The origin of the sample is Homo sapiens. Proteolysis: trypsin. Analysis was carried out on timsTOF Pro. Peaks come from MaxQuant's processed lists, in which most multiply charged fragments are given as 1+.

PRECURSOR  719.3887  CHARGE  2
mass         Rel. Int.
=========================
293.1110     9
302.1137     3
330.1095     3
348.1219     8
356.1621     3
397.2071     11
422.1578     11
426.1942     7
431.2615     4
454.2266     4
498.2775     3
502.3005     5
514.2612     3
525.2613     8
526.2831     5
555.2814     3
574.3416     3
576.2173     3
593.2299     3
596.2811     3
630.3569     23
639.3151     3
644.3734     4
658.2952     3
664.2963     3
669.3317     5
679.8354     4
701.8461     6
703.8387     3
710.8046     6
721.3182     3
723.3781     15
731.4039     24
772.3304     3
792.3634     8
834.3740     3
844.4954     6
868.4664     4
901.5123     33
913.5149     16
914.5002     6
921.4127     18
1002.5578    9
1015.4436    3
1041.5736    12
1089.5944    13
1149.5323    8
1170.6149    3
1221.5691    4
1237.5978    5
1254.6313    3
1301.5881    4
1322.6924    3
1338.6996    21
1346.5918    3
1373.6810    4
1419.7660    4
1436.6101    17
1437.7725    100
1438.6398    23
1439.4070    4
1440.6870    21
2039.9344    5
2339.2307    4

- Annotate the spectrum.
  644.3734 is y6, 913.5149 is y9 +PTA, 1041.5736 is y11 +GA, 1170.6149 is y12 +E, 1338.6996 is y14 +PA, 397.2071 is b4, 454.2266 is b5 +G, 525.2613 is b6 +A, 723.3781 is b8 +PT, 1437.7725 is precursor

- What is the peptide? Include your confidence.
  {"VPAEGAPTAAVAEVR": "near certain, 98%"}

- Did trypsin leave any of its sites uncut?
  It has none.

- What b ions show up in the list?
  b4, b5, b6 and b8.

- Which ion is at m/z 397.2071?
  What appears at m/z 397.2071 is b4, namely the first 4 residues (VPAE), charge 1+.

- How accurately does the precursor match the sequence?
  Theoretical m/z 719.3884; mass error +0.4 ppm.